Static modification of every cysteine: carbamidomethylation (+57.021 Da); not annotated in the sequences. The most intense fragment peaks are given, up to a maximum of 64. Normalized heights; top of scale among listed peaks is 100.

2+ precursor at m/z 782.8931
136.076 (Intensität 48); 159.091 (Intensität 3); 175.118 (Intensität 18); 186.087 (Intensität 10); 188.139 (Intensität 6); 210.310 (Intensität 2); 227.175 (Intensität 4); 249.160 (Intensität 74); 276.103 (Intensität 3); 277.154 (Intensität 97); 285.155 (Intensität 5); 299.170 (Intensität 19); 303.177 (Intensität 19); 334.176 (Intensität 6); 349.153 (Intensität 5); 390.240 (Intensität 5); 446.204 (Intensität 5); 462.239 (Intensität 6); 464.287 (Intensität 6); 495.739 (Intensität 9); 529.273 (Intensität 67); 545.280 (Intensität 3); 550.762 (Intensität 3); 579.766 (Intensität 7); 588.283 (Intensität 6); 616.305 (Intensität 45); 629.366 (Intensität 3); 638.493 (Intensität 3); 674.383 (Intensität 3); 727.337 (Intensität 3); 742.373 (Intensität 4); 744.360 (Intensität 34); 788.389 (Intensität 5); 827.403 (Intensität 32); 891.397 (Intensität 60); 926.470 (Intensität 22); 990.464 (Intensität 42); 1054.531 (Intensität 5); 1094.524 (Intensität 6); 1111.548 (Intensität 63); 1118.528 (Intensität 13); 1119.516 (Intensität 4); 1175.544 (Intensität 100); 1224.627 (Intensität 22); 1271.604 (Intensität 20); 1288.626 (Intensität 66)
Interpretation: YLIGQVM(ox)QSPEQR (prob. 0.99)
Mods: oxidation on M7
Chemical formula: C67H109N19O22S
Mass error: +0.1 ppm
Matched intensity: 94%
Bonds covered: 10 of 12
Precursor neutral mass: 1563.772 Da
Stretches of unproven order: Y1-L2, P10-E11
Marked peaks:
1175.544: y10
277.154: b2
249.160: a2
529.273: y4
1288.626: y11
1111.548: y10-64
891.397: y7
136.076: immonium Y
616.305: y5
990.464: y8
744.360: y6
827.403: y7-64
926.470: y8-64
1224.627: y11-64
1271.604: y11-17
303.177: y2
299.170: internal IGQ
175.118: y1
1118.528: y9
186.087: internal GQ
495.739: y8(2+)
579.766: y10-17(2+)
588.283: y10(2+)
390.240: b3
446.204: y7(2+)
1054.531: y9-64
285.155: internal GQV
227.175: internal LI
727.337: y6-17
674.383: b6
276.103: internal M(ox)Q
550.762: y9-18(2+)

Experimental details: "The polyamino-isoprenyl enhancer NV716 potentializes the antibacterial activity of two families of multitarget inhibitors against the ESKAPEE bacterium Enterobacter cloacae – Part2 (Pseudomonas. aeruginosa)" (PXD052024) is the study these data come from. The sample was sourced from Pseudomonas aeruginosa BWHPSA046. Target proteins of the cyclophostin/cyclipostin analog inhibitor probe CyC32yne were captured from a total lysate of Pseudomonas aeruginosa PAO1 by click-chemistry activity-based protein profiling. Probe-treated lysate was compared with a DMSO control lysate by label-free proteomics. Conditions of this sample: strain: PAO1; material: total cell lysate; extract: streptavidin enrichment of desthiobiotin-clicked proteins. Cleavage enzyme: trypsin. Analysis was carried out on Q Exactive Plus. The peak lists were processed by MaxQuant, which moves fragments of known charge to their 1+ m/z.